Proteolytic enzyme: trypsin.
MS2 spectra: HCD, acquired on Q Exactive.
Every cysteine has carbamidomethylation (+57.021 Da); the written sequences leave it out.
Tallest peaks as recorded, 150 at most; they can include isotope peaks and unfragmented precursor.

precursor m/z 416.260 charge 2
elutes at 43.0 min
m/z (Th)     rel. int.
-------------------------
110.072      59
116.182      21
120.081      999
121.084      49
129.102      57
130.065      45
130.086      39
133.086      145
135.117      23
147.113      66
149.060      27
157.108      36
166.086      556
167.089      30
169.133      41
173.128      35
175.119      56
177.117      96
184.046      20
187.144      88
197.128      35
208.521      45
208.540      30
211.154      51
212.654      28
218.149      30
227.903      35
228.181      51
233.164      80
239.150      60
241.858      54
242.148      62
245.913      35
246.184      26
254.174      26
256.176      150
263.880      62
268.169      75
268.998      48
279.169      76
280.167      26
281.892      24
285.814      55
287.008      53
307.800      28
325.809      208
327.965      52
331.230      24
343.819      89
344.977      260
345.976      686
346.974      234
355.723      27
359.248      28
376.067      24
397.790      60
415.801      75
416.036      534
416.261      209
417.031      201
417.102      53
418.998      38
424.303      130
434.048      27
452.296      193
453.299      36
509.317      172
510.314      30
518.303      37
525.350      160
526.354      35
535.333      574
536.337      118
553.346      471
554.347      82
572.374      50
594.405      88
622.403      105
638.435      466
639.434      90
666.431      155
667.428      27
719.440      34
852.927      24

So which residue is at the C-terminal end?
F, that is, phenylalanine.

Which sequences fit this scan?
RVPVTLF (90%)

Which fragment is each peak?
120.081 = Imm-F | 535.333 = b5-18 | 166.086 = y1 | 553.346 = b5 | 638.435 = a6 | 416.261 = prec(2+) | 452.296 = b4 | 525.350 = a5 | 666.431 = b6 | 256.176 = b2 | 424.303 = a4 | 536.337 = b5-18 M+1 | 639.434 = a6 M+1 | 554.347 = b5 M+1 | 279.169 = y2 | 268.169 = b5-18(2+) | 239.150 = b2-17 | 228.181 = a2 | 121.084 = Imm-F M+1 | 169.133 = int VP-28 | 453.299 = b4 M+1 | 197.128 = int VP | 526.354 = a5 M+1 | 167.089 = y1 M+1

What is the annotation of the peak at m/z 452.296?
m/z 452.296, ion b4, the first 4 residues (RVPV), charge 1+.

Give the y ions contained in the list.
y1 and y2.